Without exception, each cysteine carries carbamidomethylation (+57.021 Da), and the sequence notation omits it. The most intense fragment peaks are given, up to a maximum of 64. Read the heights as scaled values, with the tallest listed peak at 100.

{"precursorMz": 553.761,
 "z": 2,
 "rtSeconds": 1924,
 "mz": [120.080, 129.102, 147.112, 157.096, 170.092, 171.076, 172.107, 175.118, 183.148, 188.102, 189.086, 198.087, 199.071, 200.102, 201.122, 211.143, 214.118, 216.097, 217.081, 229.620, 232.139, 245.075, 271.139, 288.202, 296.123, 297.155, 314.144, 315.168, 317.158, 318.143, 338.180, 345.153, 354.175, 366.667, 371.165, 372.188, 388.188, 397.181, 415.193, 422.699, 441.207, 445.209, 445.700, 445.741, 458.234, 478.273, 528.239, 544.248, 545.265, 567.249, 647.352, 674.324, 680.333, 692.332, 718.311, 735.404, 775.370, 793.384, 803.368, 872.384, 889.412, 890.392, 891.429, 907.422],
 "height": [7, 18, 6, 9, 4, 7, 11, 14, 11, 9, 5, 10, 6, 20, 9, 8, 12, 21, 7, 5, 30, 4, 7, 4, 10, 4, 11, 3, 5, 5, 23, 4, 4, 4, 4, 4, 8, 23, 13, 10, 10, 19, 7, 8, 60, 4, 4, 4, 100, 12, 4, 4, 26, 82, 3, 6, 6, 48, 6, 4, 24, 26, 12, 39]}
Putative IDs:
  (carb)-GVNTFSPEGR 99%
Modifications: carbamylation on the N-terminus
Molecular formula: C46H71N15O17
Calculated mass: 1105.5152 Da
Cleavages seen: 7 of 9
From protein: Proteasome subunit alpha type-5 (PSMA5, P28066)
Protein positions: 11-20
Organism: Homo sapiens
Neutral mass: 1105.507 Da
Fragment ions: 120.080 is Imm-F, 172.107 is a(2)+, 175.118 is y(1)+, 188.102 is internal NT-CO, 198.087 is internal NT-H2O, 200.102 is b(2)+, 214.118 is internal VN, 216.097 is internal NT, 232.139 is y(2)+, 314.144 is b(3)+, 388.188 is y(7)-H2O++, 397.181 is b(4)-H2O+, 415.193 is b(4)+, 441.207 is y(4)-NH3+, 445.209 is y(8)-H2O++, 445.700 is y(8)-NH3++, 458.234 is y(4)+, 528.239 is y(5)-NH3+, 544.248 is b(5)-H2O+, 545.265 is y(5)+, 674.324 is y(6)-H2O+, 692.332 is y(6)+, 775.370 is y(7)-H2O+, 793.384 is y(7)+, 889.412 is y(8)-H2O+, 890.392 is y(8)-NH3+, 907.422 is y(8)+

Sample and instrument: Sample source (organism): Homo sapiens. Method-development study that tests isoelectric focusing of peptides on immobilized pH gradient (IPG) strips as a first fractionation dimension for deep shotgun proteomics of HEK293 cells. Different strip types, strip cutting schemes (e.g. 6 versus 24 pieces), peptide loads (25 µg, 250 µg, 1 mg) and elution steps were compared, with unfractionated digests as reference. Conditions of this sample: run type: fraction series; strain: HEK293; material: cells; dose: 1 mg peptide; fraction: 01. Protease: trypsin. Peptide fragmentation: HCD.